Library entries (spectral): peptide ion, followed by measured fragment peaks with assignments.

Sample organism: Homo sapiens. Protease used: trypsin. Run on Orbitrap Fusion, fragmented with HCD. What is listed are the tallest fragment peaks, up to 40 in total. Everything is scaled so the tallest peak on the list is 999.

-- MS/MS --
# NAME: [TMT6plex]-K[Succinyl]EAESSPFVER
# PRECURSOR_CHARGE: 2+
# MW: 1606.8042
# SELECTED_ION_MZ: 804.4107
Peak m/z|Rel. Int.|label
175.119|700|y1
188.159|85|
217.132|110|
226.270|212|
230.170|999|whole tag
245.127|152|
287.190|96|
376.276|262|
458.287|135|b1
505.311|86|
558.311|107|
587.320|207|b2
630.346|89|
634.323|321|
647.346|125|y5
658.367|144|b3
705.391|156|
715.381|186|
716.414|193|
733.390|223|
754.400|355|
787.405|266|b4
795.392|99|prec-H2O++
821.407|149|y7
874.426|117|b5
943.445|124|b6-H2O
961.469|240|b6
962.459|104|
1021.491|160|y9
1150.512|100|
1205.566|108|b8
1351.663|113|
1378.636|127|
1432.642|92|
1433.657|170|
1435.641|107|
1436.669|85|
1449.677|217|
1450.687|544|
1453.694|478|
Match confidence: high

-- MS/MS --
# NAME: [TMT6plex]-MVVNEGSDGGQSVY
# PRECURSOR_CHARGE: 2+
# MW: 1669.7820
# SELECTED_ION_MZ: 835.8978
Peak m/z|Rel. Int.|label
136.075|149|immonium Y
159.112|440|SV-CO internal
173.055|86|DG internal
181.060|109|
182.081|200|y1
186.088|102|GQ internal
187.107|157|SV internal
198.087|336|QS-H2O internal
199.070|114|
216.098|93|QS internal
226.270|102|
230.077|102|DGG internal
230.169|356|whole tag
238.082|123|
242.076|76|GSD-H2O internal
244.091|95|NE internal
255.108|186|
256.091|92|
260.087|102|GSD internal
299.097|103|
312.129|114|
333.215|109|a1
361.210|529|b1
401.717|94|
432.283|157|a2
460.278|941|b2
531.351|113|a3
559.346|999|b3
673.388|819|b4
774.438|182|a5
802.430|618|b5
842.422|78|b6-NH3
859.453|431|b6
918.490|113|a7
946.483|267|b7
1044.492|79|b8-NH3
1061.511|524|b8
1118.531|272|b9
1175.552|343|b10
1372.638|133|b12-H2O
Match confidence: very high

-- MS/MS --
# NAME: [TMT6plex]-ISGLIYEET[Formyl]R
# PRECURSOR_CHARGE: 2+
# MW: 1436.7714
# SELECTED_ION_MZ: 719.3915
Peak m/z|Rel. Int.|label
120.080|68|
136.075|348|immonium Y
158.092|100|y1-NH3
175.118|262|y1
188.159|75|
226.265|59|
230.170|999|whole tag
248.180|85|
258.152|158|
269.124|115|
293.113|85|YE internal
304.160|245|y2
315.258|259|a1
343.254|214|b1
376.275|74|
387.198|66|
400.226|61|
430.285|85|b2
433.203|103|y3
487.306|174|b3
572.401|115|
600.390|437|b4
669.372|67|
685.483|54|a5
696.388|278|
702.392|78|
713.474|409|b5
725.305|53|y5
876.538|132|b6
1005.581|109|b7
1008.499|76|y8
1049.525|114|
1095.528|292|y9
1134.619|63|b8
1208.610|96|
1234.645|131|
1235.647|141|
1263.638|59|
1279.645|99|
1280.649|367|
Match confidence: high

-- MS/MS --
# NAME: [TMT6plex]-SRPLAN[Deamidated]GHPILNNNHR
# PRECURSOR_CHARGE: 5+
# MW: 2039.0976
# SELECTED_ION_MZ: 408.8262
Peak m/z|Rel. Int.|label
156.592|133|y2++
175.119|505|y1
183.149|800|PL-CO internal
195.087|81|GH internal
196.587|429|
199.181|130|
211.143|277|PL internal
226.270|142|
230.169|155|whole tag
245.094|114|
248.179|99|
312.177|233|y2
320.837|93|
326.513|95|y8+++
345.867|359|
355.197|110|b8+++
363.745|78|
375.683|91|y6-NH3++
376.273|84|
384.197|152|y6++
386.750|217|
399.260|129|
412.250|79|
415.913|573|
426.217|120|y3
435.255|790|b6++
440.740|99|y7++
449.769|363|
456.277|130|b2-NH3
463.766|820|b7++
518.297|520|
532.294|999|b8++
533.288|126|
540.266|127|y4
620.248|86|
637.269|172|
654.305|242|y5
750.367|188|y6-NH3
767.390|267|y6
927.525|79|
Match confidence: high